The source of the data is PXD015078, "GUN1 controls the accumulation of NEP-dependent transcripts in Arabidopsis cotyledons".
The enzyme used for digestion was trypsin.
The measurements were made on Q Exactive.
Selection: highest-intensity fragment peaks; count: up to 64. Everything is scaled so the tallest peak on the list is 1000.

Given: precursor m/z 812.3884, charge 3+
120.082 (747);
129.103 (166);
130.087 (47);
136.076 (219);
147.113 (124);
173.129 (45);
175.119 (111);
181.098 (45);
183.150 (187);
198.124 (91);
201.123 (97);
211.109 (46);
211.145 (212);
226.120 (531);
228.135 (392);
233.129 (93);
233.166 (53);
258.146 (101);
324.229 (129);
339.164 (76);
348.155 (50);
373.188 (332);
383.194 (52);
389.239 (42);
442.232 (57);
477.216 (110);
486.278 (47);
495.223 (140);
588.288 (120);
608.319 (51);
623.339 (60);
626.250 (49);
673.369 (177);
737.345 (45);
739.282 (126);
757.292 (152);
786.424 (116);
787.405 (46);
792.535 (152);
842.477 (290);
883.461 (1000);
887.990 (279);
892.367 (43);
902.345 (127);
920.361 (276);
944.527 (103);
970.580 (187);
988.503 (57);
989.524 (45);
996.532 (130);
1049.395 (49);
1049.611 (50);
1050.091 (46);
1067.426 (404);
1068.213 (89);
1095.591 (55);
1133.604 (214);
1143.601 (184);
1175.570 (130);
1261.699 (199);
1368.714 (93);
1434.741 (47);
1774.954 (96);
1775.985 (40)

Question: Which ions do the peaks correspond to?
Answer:
147.113 y1
389.239 y3
623.339 y5
883.461 y7
442.232 y7++
996.532 y8
1143.601 y9
1368.714 y11
626.250 b6
757.292 b7
920.361 b8
1067.426 b9
129.103 y1-H2O
130.087 y1-NH3
258.146 y2-H2O
739.282 b7-H2O
902.345 b8-H2O
1049.395 b9-H2O
183.150 internal-IP-CO
198.124 internal-PQ-CO
211.145 internal-IP
226.120 internal-PQ
348.155 internal-PYS
373.188 internal-FPQ
495.223 internal-PYSF
737.345 internal-PYSFIE
120.082 imm. F
136.076 imm. Y

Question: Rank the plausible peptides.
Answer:
  ETGHSNMYFPQFIPYSFIEK | 99%

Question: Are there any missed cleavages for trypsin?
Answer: None were missed.

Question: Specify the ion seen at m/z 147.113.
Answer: The peak at m/z 147.113 is assigned to y1, which represents the last residue (K), charge 1+.